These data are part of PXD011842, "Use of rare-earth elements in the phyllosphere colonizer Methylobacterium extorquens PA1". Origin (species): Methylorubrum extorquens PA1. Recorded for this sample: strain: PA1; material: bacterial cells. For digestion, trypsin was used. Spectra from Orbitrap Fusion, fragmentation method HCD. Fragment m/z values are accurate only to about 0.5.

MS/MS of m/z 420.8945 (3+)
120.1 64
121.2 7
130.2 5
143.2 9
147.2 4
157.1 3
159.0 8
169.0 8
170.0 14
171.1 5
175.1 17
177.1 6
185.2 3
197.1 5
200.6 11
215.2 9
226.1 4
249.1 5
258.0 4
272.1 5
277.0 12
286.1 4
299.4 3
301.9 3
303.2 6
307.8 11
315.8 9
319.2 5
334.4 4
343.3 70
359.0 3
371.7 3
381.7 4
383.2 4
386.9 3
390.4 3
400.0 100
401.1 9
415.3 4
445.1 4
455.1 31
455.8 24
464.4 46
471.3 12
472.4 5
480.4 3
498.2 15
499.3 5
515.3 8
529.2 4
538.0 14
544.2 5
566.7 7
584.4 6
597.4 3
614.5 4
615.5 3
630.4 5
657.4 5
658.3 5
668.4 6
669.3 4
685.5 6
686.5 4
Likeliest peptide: EGFEIAVSRPR
Confidence: 99%
Theoretical neutral mass: 1259.6622 Da
Precursor error: -0.4 ppm
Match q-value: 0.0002
Protein: Large ribosomal subunit assembly factor BipA (typA, A0A1S1P7R4)
Location: 375-385
Organism: Methylorubrum extorquens
Measured neutral mass: 1259.662 Da
Order not shown by the fragments: E1-G2, S8-R9
Peak labels: 120.1 is Imm-F; 159.0 is a2; 175.1 is y1; 272.1 is y2; 307.8 is y5++; 343.3 is y6++; 400.0 is y7++; 464.4 is y8++; 498.2 is y4-NH3; 499.3 is y4-NH3 iso1; 515.3 is y4; 538.0 is y9++; 614.5 is y5; 685.5 is y6